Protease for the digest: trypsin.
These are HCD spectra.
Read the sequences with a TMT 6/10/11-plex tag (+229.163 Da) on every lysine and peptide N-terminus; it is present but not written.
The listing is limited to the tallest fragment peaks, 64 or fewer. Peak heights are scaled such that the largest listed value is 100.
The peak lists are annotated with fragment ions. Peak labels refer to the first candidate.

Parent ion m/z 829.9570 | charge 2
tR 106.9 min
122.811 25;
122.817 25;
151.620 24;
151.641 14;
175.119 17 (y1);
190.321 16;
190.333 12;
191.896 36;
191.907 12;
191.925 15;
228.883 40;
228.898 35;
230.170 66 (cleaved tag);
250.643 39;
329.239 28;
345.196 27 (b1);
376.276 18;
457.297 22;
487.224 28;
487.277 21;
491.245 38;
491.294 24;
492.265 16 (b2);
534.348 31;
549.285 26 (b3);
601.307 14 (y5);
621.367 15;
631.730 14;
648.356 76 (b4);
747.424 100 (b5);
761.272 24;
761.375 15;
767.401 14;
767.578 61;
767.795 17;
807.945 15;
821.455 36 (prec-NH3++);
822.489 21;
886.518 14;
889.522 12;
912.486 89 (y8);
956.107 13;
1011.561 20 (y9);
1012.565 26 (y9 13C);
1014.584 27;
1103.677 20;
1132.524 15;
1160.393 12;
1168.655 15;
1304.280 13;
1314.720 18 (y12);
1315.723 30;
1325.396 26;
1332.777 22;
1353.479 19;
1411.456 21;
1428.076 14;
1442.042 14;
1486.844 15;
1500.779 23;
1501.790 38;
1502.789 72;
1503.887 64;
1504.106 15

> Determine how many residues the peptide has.
Peptide length = 13 residues.

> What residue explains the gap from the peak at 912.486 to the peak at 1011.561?
The interval measures 99.075 and matches valine (V), residue mass 99.068.

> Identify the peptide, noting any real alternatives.
- DFGVVPLTNPQSR, very high

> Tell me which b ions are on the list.
b1, b2, b3, b4 and b5.

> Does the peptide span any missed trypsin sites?
None present.

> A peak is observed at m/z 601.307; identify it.
The ion at m/z 601.307 is y5, corresponding to the last 5 residues (NPQSR), charge 1+.

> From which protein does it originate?
Peptide ABC transporter substrate-binding protein (BWR10_09300, A0A508YXM9), residues 517 to 529.